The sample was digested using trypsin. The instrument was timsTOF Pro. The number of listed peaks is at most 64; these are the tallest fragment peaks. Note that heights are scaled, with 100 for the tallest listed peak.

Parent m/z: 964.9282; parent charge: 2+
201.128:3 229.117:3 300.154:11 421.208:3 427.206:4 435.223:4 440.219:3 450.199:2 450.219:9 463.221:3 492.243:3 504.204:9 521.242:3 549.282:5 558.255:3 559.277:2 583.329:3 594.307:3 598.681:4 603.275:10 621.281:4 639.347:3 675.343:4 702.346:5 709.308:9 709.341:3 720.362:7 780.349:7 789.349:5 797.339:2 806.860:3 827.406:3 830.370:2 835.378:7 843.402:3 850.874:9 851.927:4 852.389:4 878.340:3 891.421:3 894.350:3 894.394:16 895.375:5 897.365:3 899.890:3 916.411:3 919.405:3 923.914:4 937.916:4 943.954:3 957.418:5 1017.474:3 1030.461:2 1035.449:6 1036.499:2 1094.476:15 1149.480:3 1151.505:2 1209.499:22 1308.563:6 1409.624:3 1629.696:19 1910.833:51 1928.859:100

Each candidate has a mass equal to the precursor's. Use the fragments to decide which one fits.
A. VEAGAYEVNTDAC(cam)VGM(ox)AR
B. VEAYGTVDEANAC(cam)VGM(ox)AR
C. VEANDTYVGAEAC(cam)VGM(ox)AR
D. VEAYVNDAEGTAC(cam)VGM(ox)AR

Choose B, VEAYGTVDEANAC(cam)VGM(ox)AR. Per candidate, the matched b and y ions number 9 for A, 18 for B, 8 for C and 9 for D.

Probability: 0.99
What each peak is: 229.117 = b2; 300.154 = b3; 421.208 = int(YGTV); 435.223 = a4; 450.219 = y4; 463.221 = b4; 549.282 = y5; 603.275 = b6-H2O; 621.281 = b6; 702.346 = b7-H2O; 709.308 = y6; 720.362 = b7; 780.349 = y7; 835.378 = b8; 850.874 = y16++; 894.394 = y8; 1035.449 = b10; 1094.476 = y10; 1209.499 = y11; 1308.563 = y12; 1409.624 = y13; 1629.696 = y15; 1928.859 = p